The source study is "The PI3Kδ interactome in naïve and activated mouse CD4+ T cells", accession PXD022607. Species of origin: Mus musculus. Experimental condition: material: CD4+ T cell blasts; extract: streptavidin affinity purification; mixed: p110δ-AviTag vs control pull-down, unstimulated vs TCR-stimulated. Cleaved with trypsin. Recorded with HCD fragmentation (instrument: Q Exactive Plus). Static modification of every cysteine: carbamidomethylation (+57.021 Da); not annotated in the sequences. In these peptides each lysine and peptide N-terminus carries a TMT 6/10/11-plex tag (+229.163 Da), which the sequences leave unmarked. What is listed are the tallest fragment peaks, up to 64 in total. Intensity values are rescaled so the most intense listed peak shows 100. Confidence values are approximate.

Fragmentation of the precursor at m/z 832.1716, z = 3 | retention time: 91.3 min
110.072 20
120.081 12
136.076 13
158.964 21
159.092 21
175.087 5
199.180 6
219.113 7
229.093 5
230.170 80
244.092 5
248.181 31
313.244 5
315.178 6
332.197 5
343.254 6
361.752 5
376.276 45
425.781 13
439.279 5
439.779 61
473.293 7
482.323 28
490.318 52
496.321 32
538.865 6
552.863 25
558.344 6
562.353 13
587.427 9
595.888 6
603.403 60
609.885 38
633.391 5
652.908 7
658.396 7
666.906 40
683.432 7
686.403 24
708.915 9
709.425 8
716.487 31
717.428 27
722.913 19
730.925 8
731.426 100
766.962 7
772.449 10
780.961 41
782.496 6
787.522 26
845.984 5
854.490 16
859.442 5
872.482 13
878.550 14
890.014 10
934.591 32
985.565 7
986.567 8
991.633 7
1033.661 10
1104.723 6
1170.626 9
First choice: KYQILNNEVFAILNK
Match probability: 0.99
Next best: none
Formula: C108[13C]12H195N24[15N]3O29
Bonds covered: 13 of 14
Protein's organism: Mus musculus
Neutral mass: 2493.493 Da
Marked peaks:
110.072 20 none
120.081 12 immonium F
136.076 13 immonium Y
158.964 21 none
159.092 21 none
175.087 5 none
199.180 6 none
219.113 7 internal-FA
229.093 5 internal-NN
230.170 80 whole tag
244.092 5 internal-NE
248.181 31 none
313.244 5 none
315.178 6 none
332.197 5 internal-FAI
343.254 6 none
361.752 5 none
376.276 45 y1
425.781 13 none
439.279 5 none
439.779 61 b3 2+
473.293 7 y2-NH3
482.323 28 none
490.318 52 y2
496.321 32 b4 2+
538.865 6 none
552.863 25 b5 2+
558.344 6 none
562.353 13 none
587.427 9 b1
595.888 6 none
603.403 60 y3
609.885 38 b6 2+
633.391 5 none
652.908 7 none
658.396 7 b7-NH3 2+
666.906 40 b7 2+
683.432 7 none
686.403 24 none
708.915 9 none
709.425 8 none
716.487 31 y4
717.428 27 none
722.913 19 b8-NH3 2+
730.925 8 none
731.426 100 b8 2+
766.962 7 none
772.449 10 b9-NH3 2+
780.961 41 b9 2+
782.496 6 none
787.522 26 y5
845.984 5 b10-NH3 2+
854.490 16 b10 2+
859.442 5 none
872.482 13 none
878.550 14 b3
890.014 10 b11 2+
934.591 32 y6
985.565 7 none
986.567 8 none
991.633 7 b4
1033.661 10 y7
1104.723 6 b5
1170.626 9 none